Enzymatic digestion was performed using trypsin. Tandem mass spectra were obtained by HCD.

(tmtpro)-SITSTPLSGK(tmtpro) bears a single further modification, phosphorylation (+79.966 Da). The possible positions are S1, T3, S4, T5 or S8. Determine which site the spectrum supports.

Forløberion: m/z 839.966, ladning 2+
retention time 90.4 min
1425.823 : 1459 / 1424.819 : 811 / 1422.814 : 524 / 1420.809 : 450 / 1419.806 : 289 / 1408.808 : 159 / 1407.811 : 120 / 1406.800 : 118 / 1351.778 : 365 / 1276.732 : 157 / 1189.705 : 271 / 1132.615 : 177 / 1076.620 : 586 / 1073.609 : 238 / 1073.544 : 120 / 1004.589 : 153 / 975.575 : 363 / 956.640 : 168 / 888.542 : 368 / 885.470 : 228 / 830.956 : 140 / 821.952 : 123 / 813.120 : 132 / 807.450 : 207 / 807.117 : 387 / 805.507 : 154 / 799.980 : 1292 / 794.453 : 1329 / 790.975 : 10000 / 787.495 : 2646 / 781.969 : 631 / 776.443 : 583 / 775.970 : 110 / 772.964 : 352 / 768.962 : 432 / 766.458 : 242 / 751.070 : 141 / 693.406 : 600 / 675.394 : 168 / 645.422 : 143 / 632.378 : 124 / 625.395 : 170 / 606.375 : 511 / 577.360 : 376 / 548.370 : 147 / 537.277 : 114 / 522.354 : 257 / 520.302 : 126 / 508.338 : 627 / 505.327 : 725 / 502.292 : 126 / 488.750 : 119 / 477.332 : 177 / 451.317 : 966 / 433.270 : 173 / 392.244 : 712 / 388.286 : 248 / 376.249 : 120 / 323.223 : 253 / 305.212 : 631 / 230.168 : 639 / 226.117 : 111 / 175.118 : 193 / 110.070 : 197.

The site of modification is S8; the peptide is (tmtpro)-SITSTPLS(ph)GK(tmtpro). For b5 at 794.453, y5 at 885.470 and b7 at 1004.589, S8 gives a match and placement on T5 gives none. For b4 at 693.406, b5 at 794.453 and y5 at 885.470, S8 gives a match and placement on S4 gives none. b3 at 606.375, b4 at 693.406 and b5 at 794.453 can be matched with the modification on S8, but not with it on T3.

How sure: 0.99
Assignments: 305.212: cleaved tag | 392.244: b1 | 451.317: y1 | 477.332: a2 | 505.327: b2 | 508.338: y2 | 537.277: y7^2 | 577.360: y3-H3PO4 | 606.375: b3 | 675.394: b4-H2O | 693.406: b4 | 766.458: a5 | 776.443: b5-H2O | 787.495: y5-H3PO4 | 790.975: p-H3PO4^2 | 794.453: b5 | 830.956: p-H2O^2 | 885.470: y5 | 888.542: y6-H3PO4 | 975.575: y7-H3PO4 | 1004.589: b7 | 1073.544: y7 | 1073.609: b8-H3PO4 | 1076.620: y8-H3PO4 | 1189.705: y9-H3PO4